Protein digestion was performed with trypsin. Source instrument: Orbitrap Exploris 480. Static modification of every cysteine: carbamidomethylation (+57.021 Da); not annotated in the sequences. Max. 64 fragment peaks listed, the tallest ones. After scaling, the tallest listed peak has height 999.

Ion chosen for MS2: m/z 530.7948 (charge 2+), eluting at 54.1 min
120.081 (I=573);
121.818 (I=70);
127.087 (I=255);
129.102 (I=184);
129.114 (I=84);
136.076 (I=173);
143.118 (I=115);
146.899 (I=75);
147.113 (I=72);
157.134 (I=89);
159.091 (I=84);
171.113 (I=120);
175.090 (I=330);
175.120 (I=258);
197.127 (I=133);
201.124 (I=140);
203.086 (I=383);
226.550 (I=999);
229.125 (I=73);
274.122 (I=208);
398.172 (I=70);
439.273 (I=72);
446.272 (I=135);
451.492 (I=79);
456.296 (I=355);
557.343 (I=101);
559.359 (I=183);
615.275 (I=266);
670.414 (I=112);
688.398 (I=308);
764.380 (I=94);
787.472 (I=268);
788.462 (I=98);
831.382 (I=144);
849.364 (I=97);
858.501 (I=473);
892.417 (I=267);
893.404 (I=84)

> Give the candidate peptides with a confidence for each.
AMAVELSIAR, 0.99

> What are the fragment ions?
R immonium 129.114
a_2 175.090
y_1 175.120
b_2 203.086
y_2-NH3 229.125
b_3 274.122
y_4 446.272
y_5 559.359
y_6 688.398
y_7 787.472
y_8 858.501

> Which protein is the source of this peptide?
Ketoacyl-synt-domain-containing protein (DAEQUDRAFT_739999, A0A165N2S5, Daedalea quercina), residues 741 to 750 (other genes whose proteins hold it: 1).

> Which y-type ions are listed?
y1, y4, y5, y6, y7 and y8.

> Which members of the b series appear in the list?
b2 and b3.

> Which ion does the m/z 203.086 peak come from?
m/z 203.086 is assigned as b_2, that is, the first 2 residues (AM), charge 1+.